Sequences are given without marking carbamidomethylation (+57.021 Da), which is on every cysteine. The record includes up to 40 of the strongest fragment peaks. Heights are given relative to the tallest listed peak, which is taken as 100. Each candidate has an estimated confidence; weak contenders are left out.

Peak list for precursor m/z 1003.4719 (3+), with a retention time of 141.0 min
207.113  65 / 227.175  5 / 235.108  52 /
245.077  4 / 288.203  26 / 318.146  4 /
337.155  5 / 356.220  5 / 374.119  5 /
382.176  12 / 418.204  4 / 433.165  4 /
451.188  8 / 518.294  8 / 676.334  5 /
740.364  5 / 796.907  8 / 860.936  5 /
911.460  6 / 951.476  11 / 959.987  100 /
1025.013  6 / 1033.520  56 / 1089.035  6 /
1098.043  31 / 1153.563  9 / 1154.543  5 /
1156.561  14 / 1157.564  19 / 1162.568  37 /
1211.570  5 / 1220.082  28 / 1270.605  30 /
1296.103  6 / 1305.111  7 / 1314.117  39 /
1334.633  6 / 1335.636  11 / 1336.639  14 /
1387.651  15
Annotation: 288.203 = y2 +IR; 518.294 = y4 +TE; 676.334 = y11^2+; 740.364 = y12^2+ +Q; 796.907 = y13^2+ +L; 860.936 = y14^2+ +Q; 911.460 = y15^2+ +T; 959.987 = y16^2+ +P; 1033.520 = y17^2+ +F; 1098.043 = y18^2+ +E; 1162.568 = y19^2+ +E; 1220.082 = y20^2+ +D; 1270.605 = y21^2+ +T; 1314.117 = y22^2+ +S; 1387.651 = y23^2+ +F; 235.108 = b2 +SF; 382.176 = b3 +F; 1334.633 = y11-NH3; 951.476 = y16-NH3^2+; 1025.013 = y17-NH3^2+; 1089.035 = y18-H2O^2+; 1153.563 = y19-H2O^2+; 1211.570 = y20-NH3^2+; 1305.111 = y22-H2O^2+; 207.113 = a2; 245.077 = int(DE); 374.119 = int(DEE)
Putative peptide: SFFSTDEEFPTQLQNFEGRTETEIR
ID confidence: confident
Runners-up: none
Molecular formula: C132H194N34O47 | Calculated mass: 3007.3836 Da | Error: +3.4 ppm | Backbone bonds with an ion: 15 of 24 | Order not fixed by the main ion series: S1-F2, N15-E21, T22-E23, I24-R25

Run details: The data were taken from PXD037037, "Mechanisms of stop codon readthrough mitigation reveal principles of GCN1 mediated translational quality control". The study's record names Caenorhabditis elegans and Homo sapiens. The digestion used trypsin. The spectra come from Q Exactive HF, and fragmentation was by HCD.